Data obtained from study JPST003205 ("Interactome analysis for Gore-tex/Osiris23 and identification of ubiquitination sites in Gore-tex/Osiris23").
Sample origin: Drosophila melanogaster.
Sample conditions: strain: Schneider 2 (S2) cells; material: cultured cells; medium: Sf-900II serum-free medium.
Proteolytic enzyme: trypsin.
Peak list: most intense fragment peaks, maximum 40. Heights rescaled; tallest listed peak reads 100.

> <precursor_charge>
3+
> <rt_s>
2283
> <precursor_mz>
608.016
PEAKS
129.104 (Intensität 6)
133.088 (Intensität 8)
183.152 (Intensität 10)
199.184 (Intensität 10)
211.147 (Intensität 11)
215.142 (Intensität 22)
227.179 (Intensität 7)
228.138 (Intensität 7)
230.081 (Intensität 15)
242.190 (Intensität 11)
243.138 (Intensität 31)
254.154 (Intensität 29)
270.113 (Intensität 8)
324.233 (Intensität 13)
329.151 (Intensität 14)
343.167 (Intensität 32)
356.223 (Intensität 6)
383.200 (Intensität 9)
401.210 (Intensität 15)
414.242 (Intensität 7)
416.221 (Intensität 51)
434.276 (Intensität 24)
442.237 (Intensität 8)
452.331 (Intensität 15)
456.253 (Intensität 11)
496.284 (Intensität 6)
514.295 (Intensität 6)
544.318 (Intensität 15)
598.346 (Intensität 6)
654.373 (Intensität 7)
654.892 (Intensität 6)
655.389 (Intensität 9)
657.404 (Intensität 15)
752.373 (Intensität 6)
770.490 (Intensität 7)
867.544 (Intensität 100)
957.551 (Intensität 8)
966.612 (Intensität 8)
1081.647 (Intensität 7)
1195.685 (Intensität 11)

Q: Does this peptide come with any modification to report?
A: The answer is no.

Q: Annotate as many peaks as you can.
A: 416.221 -> y4 | 544.318 -> y5 | 657.404 -> y6 | 770.490 -> y7 | 867.544 -> y8 | 434.276 -> y8²⁺ | 966.612 -> y9 | 1081.647 -> y10 | 1195.685 -> y11 | 598.346 -> y11²⁺ | 654.892 -> y12²⁺ | 401.210 -> b4 | 514.295 -> b5 | 129.104 -> y1-H2O | 254.154 -> b3-H2O | 383.200 -> b4-H2O | 496.284 -> b5-H2O | 183.152 -> int. PI-CO | 199.184 -> int. II-CO | 211.147 -> int. PI | 215.142 -> int. TI | 227.179 -> int. II | 228.138 -> int. IN | 230.081 -> int. ND | 242.190 -> int. LK | 243.138 -> int. IE | 270.113 -> int. PGD | 324.233 -> int. PIL | 329.151 -> int. NDV | 343.167 -> int. IND | 356.223 -> int. IEI | 442.237 -> int. INDV | 452.331 -> int. PILK | 456.253 -> int. IIND | 655.389 -> y12²⁺+i

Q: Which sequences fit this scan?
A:
  GTIEIINDVPILKPGDK	secure

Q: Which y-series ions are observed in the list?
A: y4, y5, y6, y7, y8, y9, y10, y11 and y12.

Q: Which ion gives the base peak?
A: Peak m/z 867.544 -> y8: the last 8 residues (PILKPGDK), charge 1+.